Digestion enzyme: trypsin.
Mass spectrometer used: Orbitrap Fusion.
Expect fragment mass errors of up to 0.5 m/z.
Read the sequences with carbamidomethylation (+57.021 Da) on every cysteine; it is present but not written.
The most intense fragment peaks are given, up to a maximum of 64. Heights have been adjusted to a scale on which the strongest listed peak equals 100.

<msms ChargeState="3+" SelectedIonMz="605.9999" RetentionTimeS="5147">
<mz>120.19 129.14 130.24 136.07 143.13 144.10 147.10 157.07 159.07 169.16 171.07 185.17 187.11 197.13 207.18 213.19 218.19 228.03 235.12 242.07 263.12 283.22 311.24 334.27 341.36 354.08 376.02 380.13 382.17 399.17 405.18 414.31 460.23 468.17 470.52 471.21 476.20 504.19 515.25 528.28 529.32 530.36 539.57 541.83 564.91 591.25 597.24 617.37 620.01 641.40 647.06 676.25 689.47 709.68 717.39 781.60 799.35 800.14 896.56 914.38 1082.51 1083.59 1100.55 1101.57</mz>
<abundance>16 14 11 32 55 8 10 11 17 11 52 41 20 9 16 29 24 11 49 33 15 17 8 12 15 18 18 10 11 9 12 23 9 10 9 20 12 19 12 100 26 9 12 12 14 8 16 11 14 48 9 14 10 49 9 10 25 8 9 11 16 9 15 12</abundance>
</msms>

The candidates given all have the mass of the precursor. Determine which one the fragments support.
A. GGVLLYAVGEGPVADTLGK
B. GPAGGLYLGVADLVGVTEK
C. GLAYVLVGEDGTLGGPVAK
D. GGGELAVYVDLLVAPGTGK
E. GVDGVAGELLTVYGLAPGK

C, which is GLAYVLVGEDGTLGGPVAK. A count of matched b and y ions gives 3 for A, 3 for B, 16 for C, 3 for D and 3 for E.

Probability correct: 0.99
Fragment ions: 147.10 y1, 218.19 y2, 159.07 y3^2+, 414.31 y4, 471.21 y5, 528.28 y6, 641.40 y7, 799.35 y9, 914.38 y10, 1100.55 y12, 171.07 b2, 242.07 b3, 405.18 b4, 504.19 b5, 617.37 b6, 1082.51 y12-H2O, 143.13 a2, 476.20 a5, 136.07 imm Y, 529.32 y6 M+1, 1083.59 y12-H2O M+1, 1101.57 y12 M+1